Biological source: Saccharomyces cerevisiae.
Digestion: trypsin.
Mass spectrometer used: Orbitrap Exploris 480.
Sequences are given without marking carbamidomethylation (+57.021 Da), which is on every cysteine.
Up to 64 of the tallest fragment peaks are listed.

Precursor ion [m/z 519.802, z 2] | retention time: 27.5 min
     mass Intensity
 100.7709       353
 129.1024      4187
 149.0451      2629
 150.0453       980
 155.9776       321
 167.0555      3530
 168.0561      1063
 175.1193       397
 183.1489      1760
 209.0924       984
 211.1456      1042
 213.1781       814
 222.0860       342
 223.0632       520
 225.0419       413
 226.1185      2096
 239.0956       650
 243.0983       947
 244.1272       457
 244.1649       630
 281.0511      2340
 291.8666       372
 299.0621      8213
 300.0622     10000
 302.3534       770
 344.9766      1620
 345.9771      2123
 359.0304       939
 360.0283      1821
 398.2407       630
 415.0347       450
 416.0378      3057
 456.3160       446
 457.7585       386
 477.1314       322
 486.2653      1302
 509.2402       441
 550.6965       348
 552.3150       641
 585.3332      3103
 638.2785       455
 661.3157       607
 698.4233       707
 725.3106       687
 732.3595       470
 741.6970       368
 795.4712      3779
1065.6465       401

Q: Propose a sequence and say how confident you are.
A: DKPIVGANPK
Probability correct: 99%
Alternatives: n/a

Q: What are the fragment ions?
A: y1-H2O 129.10, b2-H2O 226.12, b2 244.13, y2 244.16, y8++ 398.24, y5 486.27, y6 585.33, y7 698.42, y8 795.47